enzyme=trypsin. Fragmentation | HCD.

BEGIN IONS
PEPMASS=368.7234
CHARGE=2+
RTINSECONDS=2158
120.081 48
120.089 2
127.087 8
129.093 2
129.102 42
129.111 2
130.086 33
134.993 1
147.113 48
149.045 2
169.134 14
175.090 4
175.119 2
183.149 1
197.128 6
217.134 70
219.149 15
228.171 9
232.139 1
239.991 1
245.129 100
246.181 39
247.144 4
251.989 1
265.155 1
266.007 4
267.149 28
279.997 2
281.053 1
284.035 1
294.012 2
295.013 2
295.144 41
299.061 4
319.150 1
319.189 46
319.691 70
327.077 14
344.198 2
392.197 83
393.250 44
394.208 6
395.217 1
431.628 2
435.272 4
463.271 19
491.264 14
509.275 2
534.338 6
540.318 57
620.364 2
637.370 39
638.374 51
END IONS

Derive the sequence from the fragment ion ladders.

The precursor ion (m/z 368.7234, charge 2+) has a neutral mass of 735.432 Da.

y ions, from the C-terminus, starting at water plus a proton (19.018):
y1 147.113: +128.095 = K
y2 246.181: +99.068 = V
y3 393.250: +147.069 = F
y4 540.318: +147.068 = F
y5 637.370: +97.052 = P
From: last y ion; to: whole peptide (MH+); difference: 99.07 = V

b fragments, read from the N-terminus, starting with one proton (1.007):
b2 197.128: +196.121 = a mass that would fit P + V
b3 344.198: +147.070 = F
b4 491.264: +147.066 = F
Spacing between the final b ion and MH+ minus water: 227.16 = a mass that would fit K + V

The assignment is VPFFVK, and calculation gives its mass as 735.432 Da.

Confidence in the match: high
Fragment ions: 147.113 y1+ | 246.181 y2+ | 393.250 y3+ | 540.318 y4+ | 637.370 y5+ | 319.189 y5++ | 197.128 b2+ | 344.198 b3+ | 491.264 b4+ | 129.102 y1-H2O+ | 130.086 y1-NH3+ | 228.171 y2-H2O+ | 169.134 a2+ | 463.271 a4+ | 392.197 int(PFF) | 120.081 immonium F